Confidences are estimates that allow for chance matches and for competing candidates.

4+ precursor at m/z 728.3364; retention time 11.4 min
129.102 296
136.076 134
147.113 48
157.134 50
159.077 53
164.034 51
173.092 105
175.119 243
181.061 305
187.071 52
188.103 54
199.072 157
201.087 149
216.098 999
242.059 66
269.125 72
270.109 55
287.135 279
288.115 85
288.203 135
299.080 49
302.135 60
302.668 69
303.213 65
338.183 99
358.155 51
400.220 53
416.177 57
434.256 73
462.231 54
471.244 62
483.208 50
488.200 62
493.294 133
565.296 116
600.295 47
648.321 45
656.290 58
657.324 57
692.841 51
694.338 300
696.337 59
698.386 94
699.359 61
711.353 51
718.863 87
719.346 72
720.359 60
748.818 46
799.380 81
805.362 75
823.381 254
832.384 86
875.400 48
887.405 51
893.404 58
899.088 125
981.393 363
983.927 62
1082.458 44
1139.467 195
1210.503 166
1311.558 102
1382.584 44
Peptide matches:
1) SQAETGEIKGHYLNATAGTC[Carbamidomethyl]EE[Dehydrated]M[Oxidation]MKR	0.40
2) SQAETGEIKGHYLNATAGTC[Carbamidomethyl]E[Dehydrated]EM[Oxidation]MKR	0.40
3) SQAETGEIKGHYLNATAGT[Dehydrated]C[Carbamidomethyl]EEM[Oxidation]MKR	0.10
Precursor neutral mass: 2909.316 Da
Assigned peaks (best match):
129.102 296 unknown
136.076 134 immonium Y
147.113 48 unknown
157.134 50 unknown
159.077 53 int TG
164.034 51 unknown
173.092 105 int AT
175.119 243 y1
181.061 305 unknown
187.071 52 int GE
188.103 54 a2
199.072 157 b2-NH3
201.087 149 int AE
216.098 999 b2
242.059 66 unknown
269.125 72 b3-H2O
270.109 55 b3-NH3
287.135 279 b3
288.115 85 unknown
288.203 135 unknown
299.080 49 unknown
302.135 60 int AET
302.668 69 unknown
303.213 65 y2
338.183 99 unknown
358.155 51 unknown
400.220 53 int LNAT
416.177 57 b4
434.256 73 y3
462.231 54 unknown
471.244 62 unknown
483.208 50 unknown
488.200 62 unknown
493.294 133 unknown
565.296 116 unknown
600.295 47 unknown
648.321 45 unknown
656.290 58 unknown
657.324 57 unknown
692.841 51 unknown
694.338 300 unknown
696.337 59 unknown
698.386 94 unknown
699.359 61 unknown
711.353 51 unknown
718.863 87 unknown
719.346 72 unknown
720.359 60 unknown
748.818 46 y13 2+
799.380 81 unknown
805.362 75 y14 2+
823.381 254 unknown
832.384 86 y22 3+
875.400 48 y23 3+
887.405 51 unknown
893.404 58 unknown
899.088 125 y24 3+
981.393 363 y7
983.927 62 y17 2+
1082.458 44 y8
1139.467 195 y9
1210.503 166 y10
1311.558 102 y11
1382.584 44 y12

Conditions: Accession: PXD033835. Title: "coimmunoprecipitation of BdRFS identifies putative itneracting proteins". The sample was sourced from Brachypodium distachyon. The sample: material: leaf; health: healthy; extract: co-immunoprecipitation eluate, in-gel trypsin digest. The digesting enzyme was trypsin. Spectra from Q Exactive HF, fragmentation method HCD.